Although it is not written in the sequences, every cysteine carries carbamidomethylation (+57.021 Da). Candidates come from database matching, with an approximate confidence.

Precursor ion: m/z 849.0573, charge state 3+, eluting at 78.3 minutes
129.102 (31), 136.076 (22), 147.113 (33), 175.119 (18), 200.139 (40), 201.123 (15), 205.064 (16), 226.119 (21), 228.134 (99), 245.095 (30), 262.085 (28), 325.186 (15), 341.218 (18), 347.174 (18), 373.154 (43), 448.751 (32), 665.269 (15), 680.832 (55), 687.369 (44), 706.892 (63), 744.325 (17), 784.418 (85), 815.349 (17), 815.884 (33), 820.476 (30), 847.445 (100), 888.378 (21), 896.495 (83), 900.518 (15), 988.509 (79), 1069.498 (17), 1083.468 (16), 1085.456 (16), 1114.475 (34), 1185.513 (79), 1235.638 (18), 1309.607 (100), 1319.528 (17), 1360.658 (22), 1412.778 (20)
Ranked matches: {"GASDRDAASGPEAPM[Oxidation]QPGFPENLSK": 0.90}
Modifications: oxidation on M15
Molecular formula: C106H165N31O40S
Theoretical neutral mass: 2544.1551 Da
Error: -2.0 ppm
Matched intensity: 31%
Protein: 2-aminoethanethiol dioxygenase (ADO, Q96SZ5)
Position in protein: 29-53
Taxon: Homo sapiens
Residues whose order the peaks leave open: G1-A8, S9-G10, P11-E12, P14-Q16, P17-F19, P20-S24
Peaks accounted for: y1 (147.113) | y6 (687.369) | y9 (988.509) | y12 (1360.658) | y12^2+ (680.832) | b8 (744.325) | b10 (888.378) | b12 (1114.475) | b13 (1185.513) | y1-18 (129.102) | internal PM[Oxidation]Q (373.154)

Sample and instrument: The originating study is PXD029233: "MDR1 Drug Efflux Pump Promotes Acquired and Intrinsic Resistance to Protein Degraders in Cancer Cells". The sample was taken from Homo sapiens. Sample conditions: strain: SUM159; material: cancer cells; resistance: MZ1-resistant; extract: total proteome. Proteins were cut into peptides with trypsin. Fragmented by HCD.